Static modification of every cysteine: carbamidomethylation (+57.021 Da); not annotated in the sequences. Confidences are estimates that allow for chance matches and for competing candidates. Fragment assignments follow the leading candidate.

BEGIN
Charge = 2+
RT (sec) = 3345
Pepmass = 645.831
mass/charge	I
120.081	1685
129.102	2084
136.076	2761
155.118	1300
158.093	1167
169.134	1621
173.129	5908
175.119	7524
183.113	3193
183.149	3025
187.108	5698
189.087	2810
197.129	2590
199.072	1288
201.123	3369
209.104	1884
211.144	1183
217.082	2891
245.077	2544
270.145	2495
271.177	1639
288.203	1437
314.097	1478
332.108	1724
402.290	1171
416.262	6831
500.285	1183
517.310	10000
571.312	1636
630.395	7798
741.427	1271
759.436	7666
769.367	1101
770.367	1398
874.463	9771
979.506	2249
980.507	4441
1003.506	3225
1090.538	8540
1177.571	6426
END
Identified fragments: 175.119 (y1+), 288.203 (y2+), 416.262 (y4+), 517.310 (y5+), 630.395 (y6+), 759.436 (y7+), 874.463 (y8+), 1003.506 (y9+), 1090.538 (y10+), 1177.571 (y11+), 201.123 (b2+), 158.093 (y1-NH3+), 271.177 (y2-NH3+), 500.285 (y5-NH3+), 741.427 (y7-H2O+), 183.113 (b2-H2O+), 270.145 (b3-H2O+), 173.129 (a2+), 189.087 (int SE-CO), 199.072 (int SE-H2O), 217.082 (int SE), 245.077 (int ED), 314.097 (int SED-H2O), 332.108 (int SED)
Hits:
  LSSEDELTGALR [near certain, 99%]
Modifications: none; Molecular formula: C53H91N15O22; Calculated mass: 1289.6463 Da; Taxon: Treponema denticola; Neutral mass: 1289.647 Da

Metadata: Organism of origin: Treponema denticola ATCC 35405. Recorded for this sample: strain: ATCC 35405. Proteins were proteolysed with trypsin. The fragmentation method was HCD, and the measurements were made on Q Exactive.